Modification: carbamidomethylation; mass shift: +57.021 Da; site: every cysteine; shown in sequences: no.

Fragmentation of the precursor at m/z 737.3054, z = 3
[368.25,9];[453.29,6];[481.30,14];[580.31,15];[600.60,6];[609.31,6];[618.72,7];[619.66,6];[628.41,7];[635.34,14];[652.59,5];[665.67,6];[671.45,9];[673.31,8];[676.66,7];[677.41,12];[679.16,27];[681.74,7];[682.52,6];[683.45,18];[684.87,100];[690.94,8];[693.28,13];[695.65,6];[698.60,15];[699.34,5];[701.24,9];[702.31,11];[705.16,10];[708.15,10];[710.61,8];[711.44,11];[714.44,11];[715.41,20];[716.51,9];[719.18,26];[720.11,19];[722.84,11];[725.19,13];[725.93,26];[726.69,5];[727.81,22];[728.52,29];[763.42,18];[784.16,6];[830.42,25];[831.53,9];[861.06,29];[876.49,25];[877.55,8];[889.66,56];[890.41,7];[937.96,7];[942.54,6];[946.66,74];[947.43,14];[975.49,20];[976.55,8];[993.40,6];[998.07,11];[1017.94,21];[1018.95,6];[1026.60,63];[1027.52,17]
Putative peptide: SACNGPEEEKDYDSGNFYK
Estimated confidence: 99%
Modified residues: only the fixed ones
Calculated monoisotopic mass: 2208.8906 Da
Precursor error: +1.7 ppm
Explained intensity: 46%
Bond coverage: 10 of 18
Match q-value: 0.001
Source protein: Transmembrane protein (CGI_10017865, K1QAZ0)
Position in protein: 152-170
Taxon: Magallana gigas
Order not shown by the fragments: S1-A2, P6-E8, K10-D11, G15-K19
Assignments:
628.41: y5
715.41: y6
830.42: y7
993.40: y8
618.72: y10++
683.45: y11++
861.06: y14++
889.66: y15++
946.66: y16++
1026.60: y17++
684.87: y17+++
609.31: b11++
690.94: b12++
975.49: y8-H2O
699.34: b7-NH3
716.51: y6 isotope
831.53: y7 isotope
976.55: y8-H2O isotope

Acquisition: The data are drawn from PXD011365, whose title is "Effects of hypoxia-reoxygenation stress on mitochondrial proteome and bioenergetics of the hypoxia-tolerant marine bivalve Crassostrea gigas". Material from Magallana gigas was analysed. Sample conditions: material: gill mitochondria; extract: phosphoprotein-enriched mitochondrial proteins. Proteolysis was carried out with trypsin. Expect fragment mass errors of up to 0.5 m/z.